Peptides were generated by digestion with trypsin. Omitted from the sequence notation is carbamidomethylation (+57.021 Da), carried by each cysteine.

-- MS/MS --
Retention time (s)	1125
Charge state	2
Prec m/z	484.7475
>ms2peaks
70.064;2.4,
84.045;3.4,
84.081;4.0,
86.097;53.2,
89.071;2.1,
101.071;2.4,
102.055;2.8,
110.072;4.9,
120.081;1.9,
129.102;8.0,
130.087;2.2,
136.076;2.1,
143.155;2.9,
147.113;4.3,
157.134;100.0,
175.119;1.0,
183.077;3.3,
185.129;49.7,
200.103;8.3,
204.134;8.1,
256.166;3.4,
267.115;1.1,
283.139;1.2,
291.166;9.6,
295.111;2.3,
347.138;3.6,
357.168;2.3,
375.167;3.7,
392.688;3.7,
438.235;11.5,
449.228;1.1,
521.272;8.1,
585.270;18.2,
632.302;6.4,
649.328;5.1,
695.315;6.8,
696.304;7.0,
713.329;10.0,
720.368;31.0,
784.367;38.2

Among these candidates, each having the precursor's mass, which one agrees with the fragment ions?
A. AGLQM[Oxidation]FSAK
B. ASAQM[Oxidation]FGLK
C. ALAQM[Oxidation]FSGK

(C)
The matched b and y ions number 2 for A, 2 for B and 12 for C.

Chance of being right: 0.99
Peak identities: 157.134 (a2); 86.097 (immonium L/I); 185.129 (b2); 784.367 (y7); 720.368 (y7-64); 585.270 (y5); 438.235 (y4); 713.329 (y6); 291.166 (y3); 200.103 (int. AQ); 521.272 (y5-64); 204.134 (y2); 129.102 (y1-18); 696.304 (y6-17); 695.315 (y6-18); 649.328 (y6-64); 147.113 (y1); 84.081 (immonium K-17); 392.688 (y7^2+); 347.138 (int. AQM[Oxidation]); 84.045 (immonium Q-17); 256.166 (b3); 101.071 (immonium Q); 295.111 (int. M[Oxidation]F); 357.168 (y6^2+); 130.087 (y1-17); 120.081 (immonium F); 267.115 (int. M[Oxidation]F-28); 449.228 (y8^2+)